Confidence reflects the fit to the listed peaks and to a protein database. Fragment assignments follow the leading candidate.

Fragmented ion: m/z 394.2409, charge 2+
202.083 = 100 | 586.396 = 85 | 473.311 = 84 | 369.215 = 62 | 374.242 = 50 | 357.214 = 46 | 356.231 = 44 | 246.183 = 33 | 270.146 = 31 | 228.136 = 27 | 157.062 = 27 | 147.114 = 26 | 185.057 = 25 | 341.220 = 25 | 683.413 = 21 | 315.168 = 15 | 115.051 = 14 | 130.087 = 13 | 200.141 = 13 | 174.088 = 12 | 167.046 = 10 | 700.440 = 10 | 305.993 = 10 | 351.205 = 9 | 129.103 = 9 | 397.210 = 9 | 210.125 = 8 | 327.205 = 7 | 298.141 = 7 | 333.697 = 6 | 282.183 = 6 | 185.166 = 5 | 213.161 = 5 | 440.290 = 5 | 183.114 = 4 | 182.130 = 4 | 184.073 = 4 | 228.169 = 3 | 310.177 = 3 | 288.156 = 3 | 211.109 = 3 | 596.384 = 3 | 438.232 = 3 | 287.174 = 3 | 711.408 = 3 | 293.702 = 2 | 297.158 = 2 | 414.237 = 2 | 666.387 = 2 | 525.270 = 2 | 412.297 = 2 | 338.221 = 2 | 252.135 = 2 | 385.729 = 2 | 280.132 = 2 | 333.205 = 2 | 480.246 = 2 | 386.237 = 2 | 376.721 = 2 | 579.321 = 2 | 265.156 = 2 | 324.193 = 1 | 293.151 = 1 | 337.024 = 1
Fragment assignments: {"y1": 147.114, "y2": 246.183, "y3": 374.242, "y4": 473.311, "y5": 586.396, "y5²⁺": 293.702, "y6": 700.440, "b2": 202.083, "b3": 315.168, "b4": 414.237, "y1-H2O": 129.103, "y1-NH3": 130.087, "y3-H2O": 356.231, "y3-NH3": 357.214, "y6-NH3": 683.413, "b2-H2O": 184.073, "b2-NH3": 185.057, "b3-H2O": 297.158, "b3-NH3": 298.141, "b4-NH3": 397.210, "b5-NH3": 525.270, "a2": 174.088, "a3": 287.174, "prec-NH3²⁺": 385.729, "internal-LV-CO": 185.166, "internal-NL-CO": 200.141, "internal-LV": 213.161, "internal-NL": 228.136, "internal-NLV": 327.205, "internal-LVQ": 341.220, "internal-LVQV": 440.290}
First choice: SNLVQVK
Reliability: very high
Also possible: n/a
Molecular formula: C34H62N10O11; Intensity explained: 74%; Backbone bonds with an ion: 6 of 6; Protein match: Zinc finger and BTB domain-containing protein 18 (ZBTB18, Q99592); Observed mass: 786.467 Da

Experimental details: Source species: Homo sapiens. Proteins were subjected to digestion with trypsin. The fragmentation method was HCD.